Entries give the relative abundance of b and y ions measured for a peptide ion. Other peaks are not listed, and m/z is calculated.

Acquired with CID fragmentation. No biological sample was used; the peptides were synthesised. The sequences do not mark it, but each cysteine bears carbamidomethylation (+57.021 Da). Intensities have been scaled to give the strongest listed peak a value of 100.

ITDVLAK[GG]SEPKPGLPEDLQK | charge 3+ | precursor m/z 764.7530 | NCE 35
330.166,11 (b3)
365.193,2 (y6^2)
388.255,9 (y3)
428.250,1 (b7^2)
429.234,16 (b4)
498.772,10 (y9^2)
503.282,6 (y4)
536.288,1 (b9^2)
542.318,10 (b5)
562.819,4 (y10^2)
584.814,3 (b10^2)
611.346,56 (y11^2)
613.356,9 (b6)
632.325,3 (y5)
648.862,4 (b11^2)
675.867,7 (y12^2)
697.388,8 (b12^2)
719.383,43 (y13^2)
725.899,10 (b13^2)
729.378,26 (y6)
782.441,5 (b14^2)
840.452,62 (y14^2)
842.462,5 (y7)
855.493,14 (b7)
875.970,86 (y15^2)
895.488,4 (b16^2)
899.483,4 (y8)
932.512,100 (y16^2)
942.525,9 (b8)
953.002,13 (b17^2)
982.047,20 (y17^2)
996.536,40 (y9)
1009.544,7 (b18^2)
1039.560,68 (y18^2)
1071.568,16 (b9)
1073.573,9 (b19^2)
1090.084,16 (y19^2)
1168.621,2 (b10)
1221.684,6 (y11)
1296.716,3 (b11)

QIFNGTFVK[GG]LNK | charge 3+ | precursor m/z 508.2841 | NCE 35
147.113,2 (y1)
242.150,4 (b2)
261.156,18 (y2)
308.692,25 (y4^2)
358.227,29 (y5^2)
374.240,25 (y3)
389.218,3 (b3)
431.761,38 (y6^2)
482.285,22 (y7^2)
503.261,2 (b4)
510.795,1 (y8^2)
560.283,2 (b5)
567.817,60 (y9^2)
575.306,5 (b9^2)
616.378,32 (y4)
631.848,7 (b10^2)
641.351,100 (y10^2)
661.330,7 (b6)
688.870,5 (b11^2)
697.893,12 (y11^2)
715.446,16 (y5)
808.399,5 (b7)
862.515,8 (y6)
907.467,2 (b8)

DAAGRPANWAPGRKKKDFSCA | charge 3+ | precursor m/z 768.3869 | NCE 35
250.086,8 (y2)
337.118,5 (y3)
377.186,5 (b8^2)
470.225,10 (b9^2)
471.231,12 (b5)
484.186,10 (y4)
492.253,3 (y8^2)
505.744,8 (b10^2)
554.270,3 (b11^2)
568.284,3 (b6)
570.303,3 (y9^2)
582.781,10 (b12^2)
599.213,8 (y5)
639.321,10 (b7)
647.340,35 (y11^2)
660.831,18 (b13^2)
682.859,10 (y12^2)
724.879,53 (b14^2)
727.308,30 (y6)
753.364,38 (b8)
788.926,35 (b15^2)
832.920,3 (y14^2)
852.974,75 (b16^2)
855.403,10 (y7)
910.487,100 (b17^2)
916.965,43 (y16^2)
939.443,15 (b9)
983.498,25 (y8)
995.015,3 (y17^2)
1010.480,30 (b10)
1027.538,18 (b19^2)
1059.045,8 (y19^2)
1107.533,3 (b11)
1196.620,3 (y10)
1293.673,23 (y11)

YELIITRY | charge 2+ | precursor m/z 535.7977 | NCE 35
182.081,10 (y1)
293.113,75 (b2)
338.182,12 (y2)
389.745,4 (y6^2)
406.197,48 (b3)
439.230,39 (y3)
445.261,45 (b7^2)
519.281,55 (b4)
552.314,100 (y4)
632.365,18 (b5)
665.398,55 (y5)
733.413,5 (b6)
778.482,96 (y6)
889.514,29 (b7)
907.525,2 (y7)

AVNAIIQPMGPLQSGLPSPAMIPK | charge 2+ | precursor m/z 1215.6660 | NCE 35
357.250,1 (y3)
469.277,6 (b5)
582.361,6 (b6)
656.380,5 (y6)
710.420,9 (b7)
840.465,39 (y8)
860.960,9 (y17^2)
924.989,4 (y18^2)
938.513,6 (b9)
953.549,4 (y9)
981.531,8 (y19^2)
995.534,3 (b10)
1010.570,7 (y10)
1038.073,2 (y20^2)
1097.602,12 (y11)
1130.613,3 (y22^2)
1180.147,1 (y23^2)
1333.730,3 (b13)
1420.762,2 (b14)
1435.798,15 (y14)
1477.783,5 (b15)
1492.819,18 (y15)
1590.867,21 (b16)
1623.860,2 (y16)
1720.912,100 (y17)
1774.952,4 (b18)
1848.971,12 (y18)
1962.055,4 (y19)

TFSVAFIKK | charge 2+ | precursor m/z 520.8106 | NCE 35
249.123,21 (b2)
275.208,5 (y2)
336.155,5 (b3)
388.292,10 (y3)
396.753,12 (y7^2)
470.287,12 (y8^2)
506.261,5 (b5)
535.360,9 (y4)
606.397,24 (y5)
653.329,2 (b6)
705.466,15 (y6)
766.413,2 (b7)
792.498,100 (y7)
894.508,3 (b8)

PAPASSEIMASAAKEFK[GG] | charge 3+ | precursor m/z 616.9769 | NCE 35
261.156,13 (y1)
337.187,2 (b4)
368.703,1 (y5^2)
404.222,2 (y6^2)
408.224,6 (y2)
424.219,2 (b5)
447.738,3 (y7^2)
483.256,6 (y8^2)
511.251,1 (b6)
537.267,4 (y3)
548.776,16 (y9^2)
605.318,14 (y10^2)
640.294,6 (b7)
656.832,3 (b14^2)
665.362,13 (y4)
669.840,1 (y11^2)
713.356,3 (y12^2)
721.353,12 (b15^2)
736.399,23 (y5)
753.378,14 (b8)
756.872,6 (y13^2)
792.390,6 (y14^2)
794.887,8 (b16^2)
807.436,10 (y6)
840.917,100 (y15^2)
876.435,6 (y16^2)
884.418,7 (b9)
894.468,12 (y7)
955.455,4 (b10)
965.505,4 (y8)
1096.546,1 (y9)

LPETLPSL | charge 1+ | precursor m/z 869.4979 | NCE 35
316.187,14 (y3)
340.187,5 (b3)
429.271,4 (y4)
441.234,23 (b4)
530.318,2 (y5)
554.318,100 (b5)
651.371,3 (b6)
659.361,1 (y6)
738.403,9 (b7)
756.414,10 (y7)

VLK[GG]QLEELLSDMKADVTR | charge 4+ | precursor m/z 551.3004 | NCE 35
213.160,7 (b2)
228.152,1 (b3^2)
276.167,1 (y2)
341.503,1 (y9^3)
345.201,1 (y6^2)
348.724,4 (b5^2)
375.235,4 (y3)
379.197,4 (y10^3)
410.721,24 (y7^2)
413.245,16 (b6^2)
416.892,13 (y11^3)
455.298,10 (b3)
459.906,4 (y12^3)
468.234,19 (y8^2)
477.766,12 (b7^2)
490.262,6 (y4)
502.920,6 (y13^3)
511.750,100 (y9^2)
534.308,47 (b8^2)
540.615,6 (y14^3)
561.299,4 (y5)
568.292,83 (y10^2)
571.647,8 (b14^3)
583.356,9 (b4)
590.850,20 (b9^2)
609.989,1 (b15^3)
624.834,22 (y11^2)
634.366,6 (b10^2)
643.012,2 (b16^3)
664.014,30 (y16^3)
676.694,1 (b17^3)
689.394,67 (y6)
691.880,6 (b11^2)
696.440,14 (b5)
701.709,6 (y17^3)
753.877,21 (y13^2)
757.400,2 (b12^2)
810.419,2 (y14^2)
821.448,2 (b13^2)
825.483,7 (b6)
914.480,1 (b15^2)
954.525,6 (b7)
1067.609,2 (b8)